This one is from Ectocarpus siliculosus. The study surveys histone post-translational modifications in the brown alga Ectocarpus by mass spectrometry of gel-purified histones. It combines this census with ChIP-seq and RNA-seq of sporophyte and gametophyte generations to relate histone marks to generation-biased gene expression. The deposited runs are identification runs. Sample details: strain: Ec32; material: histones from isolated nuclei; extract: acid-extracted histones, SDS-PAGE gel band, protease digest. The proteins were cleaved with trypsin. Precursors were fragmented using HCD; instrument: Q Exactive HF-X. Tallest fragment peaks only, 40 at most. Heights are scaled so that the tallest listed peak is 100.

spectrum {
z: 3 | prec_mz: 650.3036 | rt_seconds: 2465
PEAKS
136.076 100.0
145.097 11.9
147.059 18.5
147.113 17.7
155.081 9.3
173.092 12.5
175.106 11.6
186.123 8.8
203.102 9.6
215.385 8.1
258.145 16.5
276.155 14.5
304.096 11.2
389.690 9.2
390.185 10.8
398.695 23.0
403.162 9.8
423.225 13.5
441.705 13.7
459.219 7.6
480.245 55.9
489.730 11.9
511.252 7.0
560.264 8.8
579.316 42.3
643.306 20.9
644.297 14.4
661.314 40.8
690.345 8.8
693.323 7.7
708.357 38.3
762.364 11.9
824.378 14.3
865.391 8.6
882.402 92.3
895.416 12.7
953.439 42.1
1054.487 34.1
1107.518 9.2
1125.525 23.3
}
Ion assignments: y1 +K (147.113); y2 +E (276.155); y3 +F (423.225); y4 +G (480.245); y5 +V (579.316); y6 +E (708.357); y7 +C(+71.04) (882.402); y7^2 (441.705); y8 +A (953.439); y9 +T (1054.487); y10 +A (1125.525); b2 +TT (203.102); b5 +KDN (560.264); b6 +T (661.314); b7 +Y (824.378); b8 +A (895.416); y2-H2O (258.145); y6-H2O (690.345); y10-H2O (1107.518); b6-H2O (643.306); b9-H2O^2 (489.730); a2 (175.106); precursor-H2O^3 (644.297); internal AT-CO (145.097); internal AT-H2O (155.081); internal AT (173.092); internal C(+71.04)E (304.096); internal C(+71.04)EV (403.162); internal TKDN (459.219); Y immonium (136.076)
Possible sequences:
  TTKDNTYATAC(+71.04)EVGFEK - 90%
PTMs: propionamide on C11; Calculated mass: 1947.8884 Da; Intensity explained: 87%; Cleavages seen: 13 of 16; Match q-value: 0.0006; Organism: Ectocarpus siliculosus; Order taken from the database: K3-N5